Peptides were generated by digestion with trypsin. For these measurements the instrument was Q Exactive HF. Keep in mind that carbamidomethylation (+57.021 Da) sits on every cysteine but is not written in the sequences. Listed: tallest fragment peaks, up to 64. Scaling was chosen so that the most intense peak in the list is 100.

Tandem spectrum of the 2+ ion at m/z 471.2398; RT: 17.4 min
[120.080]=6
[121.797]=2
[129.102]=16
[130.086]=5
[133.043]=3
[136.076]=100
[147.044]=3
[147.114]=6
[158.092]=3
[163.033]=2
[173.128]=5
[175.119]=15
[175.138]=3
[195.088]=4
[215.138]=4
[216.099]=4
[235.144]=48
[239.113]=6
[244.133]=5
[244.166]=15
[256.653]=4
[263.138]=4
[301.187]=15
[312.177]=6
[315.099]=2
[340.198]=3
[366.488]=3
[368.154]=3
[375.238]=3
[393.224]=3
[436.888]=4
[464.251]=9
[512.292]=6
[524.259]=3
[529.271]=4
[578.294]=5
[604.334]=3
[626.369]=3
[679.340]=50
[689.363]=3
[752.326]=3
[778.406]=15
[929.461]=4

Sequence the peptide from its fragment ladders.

Precursor record: m/z 471.2398 | charge 2+ | neutral mass 940.465 Da.

y fragments, read from the C-terminus, starting with one water and one proton (19.018):
y1 147.114: +128.096 = K
y2 244.166: +97.052 = P
y3 301.187: +57.021 = G
y4 464.251: +163.064 = Y
y5 578.294: +114.043 = N
y6 679.340: +101.046 = T
y7 778.406: +99.066 = V
Step from the last y ion to MH+: 163.07 = Y

We match the spectrum to YVTNYGPK, calculated mass 940.465 Da.

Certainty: near certain
Marked peaks: 129.102 (y(1)-H2O), 130.086 (y(1)-NH3), 136.076 (imm Y), 147.114 (y(1)), 216.099 (TN internal), 235.144 (a(2)), 244.166 (y(2)), 263.138 (b(2)), 301.187 (y(3)), 464.251 (y(4)), 578.294 (y(5)), 679.340 (y(6)), 778.406 (y(7))